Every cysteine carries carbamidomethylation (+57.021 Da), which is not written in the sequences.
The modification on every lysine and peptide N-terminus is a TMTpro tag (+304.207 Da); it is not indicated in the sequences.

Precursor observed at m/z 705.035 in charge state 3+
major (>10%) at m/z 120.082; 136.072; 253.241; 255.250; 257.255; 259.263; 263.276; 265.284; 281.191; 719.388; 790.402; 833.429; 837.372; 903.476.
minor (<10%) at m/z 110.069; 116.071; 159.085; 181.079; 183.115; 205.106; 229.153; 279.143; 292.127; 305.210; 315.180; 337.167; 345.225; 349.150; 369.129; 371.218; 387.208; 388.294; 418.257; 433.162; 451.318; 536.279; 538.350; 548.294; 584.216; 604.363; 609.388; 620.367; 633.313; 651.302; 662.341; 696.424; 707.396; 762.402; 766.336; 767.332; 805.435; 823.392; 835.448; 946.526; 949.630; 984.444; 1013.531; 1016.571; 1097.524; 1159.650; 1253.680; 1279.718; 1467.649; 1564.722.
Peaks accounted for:
536.279 → y4
651.302 → y5 +D
766.336 → y6 +D
837.372 → y7 +A
984.444 → y8 +F
1097.524 → y9 +I
548.294 → b2 +NE
662.341 → b3 +N
790.402 → b4 +Q
903.476 → b5 +L
1016.571 → b6 +I
762.402 → a4
120.082 → F immonium
Rank 1: NENQLIIFADDTYPR (0.99)
Calculated mass: 2112.0812 Da
Intensity explained: 17%
Cleavages seen: 10 of 14
Observed mass: 2112.083 Da
Order not fixed by the main ion series: N1-E2, T12-R15

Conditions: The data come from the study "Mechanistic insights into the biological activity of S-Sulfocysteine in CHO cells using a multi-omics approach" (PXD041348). Sample species: Cricetulus griseus. Sample conditions: run type: fraction series; strain: CHO-K1 GS; material: cells; extract: tryptic peptides, high pH reversed-phase fraction; fraction: fraction 2. Proteins were proteolysed with trypsin. Mass spectrometer: timsTOF Pro.